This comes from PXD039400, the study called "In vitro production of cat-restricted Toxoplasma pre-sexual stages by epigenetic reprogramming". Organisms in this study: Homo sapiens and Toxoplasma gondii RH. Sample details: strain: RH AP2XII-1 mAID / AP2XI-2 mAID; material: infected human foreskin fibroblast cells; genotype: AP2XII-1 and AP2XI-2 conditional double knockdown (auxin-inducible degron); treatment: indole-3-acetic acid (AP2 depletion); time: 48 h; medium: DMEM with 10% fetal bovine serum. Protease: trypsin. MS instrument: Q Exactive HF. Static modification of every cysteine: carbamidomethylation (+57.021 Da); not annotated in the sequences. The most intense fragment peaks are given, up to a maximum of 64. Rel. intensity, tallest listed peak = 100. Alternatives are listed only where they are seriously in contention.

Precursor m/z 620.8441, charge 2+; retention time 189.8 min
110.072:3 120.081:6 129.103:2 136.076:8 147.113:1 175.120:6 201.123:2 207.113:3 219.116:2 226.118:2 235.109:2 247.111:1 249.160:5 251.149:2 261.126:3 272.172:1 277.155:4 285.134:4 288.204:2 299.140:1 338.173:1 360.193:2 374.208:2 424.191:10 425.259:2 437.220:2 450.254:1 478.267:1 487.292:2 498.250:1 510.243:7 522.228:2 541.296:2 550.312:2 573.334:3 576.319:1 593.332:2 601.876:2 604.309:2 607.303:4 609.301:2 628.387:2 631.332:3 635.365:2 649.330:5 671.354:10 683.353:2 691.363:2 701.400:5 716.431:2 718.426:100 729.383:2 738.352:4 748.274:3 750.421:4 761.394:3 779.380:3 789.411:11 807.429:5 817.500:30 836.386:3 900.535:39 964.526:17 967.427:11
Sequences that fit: {"YLM[+15.9949]VPYLLGR": 0.90}
Mods: oxidation on M3
Elemental formula: C59H93N13O14S
Theoretical neutral mass: 1239.6686 Da
Explained intensity: 62%
Observed mass: 1239.674 Da
Stretches of unproven order: Y1-L2, P5-G9
Identified fragments: imm. Y at 136.076 | y1 at 175.120 | int. M[+15.9949]V-CO at 219.116 | int. M[+15.9949]V at 247.111 | a2 at 249.160 | int. LM[+15.9949] at 261.126 | b2 at 277.155 | b3-CH4SO at 360.193 | int. PYL at 374.208 | b3 at 424.191 | int. PYLL at 487.292 | y6-NH3 at 701.400 | y6 at 718.426 | y7 at 817.500 | y8-CH4SO at 900.535 | y8 at 964.526